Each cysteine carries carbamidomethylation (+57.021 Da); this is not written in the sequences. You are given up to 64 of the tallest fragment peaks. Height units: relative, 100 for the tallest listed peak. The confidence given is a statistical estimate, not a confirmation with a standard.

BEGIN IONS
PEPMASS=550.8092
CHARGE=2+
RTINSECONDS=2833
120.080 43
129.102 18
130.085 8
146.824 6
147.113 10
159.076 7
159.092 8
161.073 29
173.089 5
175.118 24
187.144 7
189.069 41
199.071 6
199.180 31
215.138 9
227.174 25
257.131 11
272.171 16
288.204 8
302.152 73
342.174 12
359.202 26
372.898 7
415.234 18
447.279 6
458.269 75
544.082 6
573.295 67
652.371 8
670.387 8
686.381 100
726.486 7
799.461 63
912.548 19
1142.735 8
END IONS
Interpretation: GMLLIDVPSR
Match confidence: 99%
Also possible: none
Monoisotopic mass: 1099.6060 Da; Error: -1.9 ppm; Bonds covered: 7 of 9; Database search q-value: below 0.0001; Organism: Caenorhabditis elegans; Measured neutral mass: 1099.604 Da; Order not shown by the fragments: G1-M2, P8-S9
Fragment matches: 175.118 = y1 | 359.202 = y3 | 458.269 = y4 | 573.295 = y5 | 686.381 = y6 | 799.461 = y7 | 912.548 = y8 | 189.069 = b2 | 302.152 = b3 | 415.234 = b4 | 342.174 = y3-17 | 161.073 = a2 | 199.180 = internal-LL-28 | 227.174 = internal-LL

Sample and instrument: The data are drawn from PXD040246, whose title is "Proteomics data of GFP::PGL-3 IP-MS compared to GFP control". Origin (species): Caenorhabditis elegans. Immunoprecipitation-mass spectrometry was used to identify protein components of PGL granules in heat-stressed Caenorhabditis elegans embryos. GFP::PGL-3 was pulled down with GFP-Trap beads from extracts of embryos grown at 26 °C and compared with a GFP-only control pull-down. Recorded for this sample: material: embryos; treatment: heat stress (26 °C); extract: GFP-Trap immunoprecipitation. Digestion of the proteins employed trypsin. Acquisition: HCD on Orbitrap Exploris 480.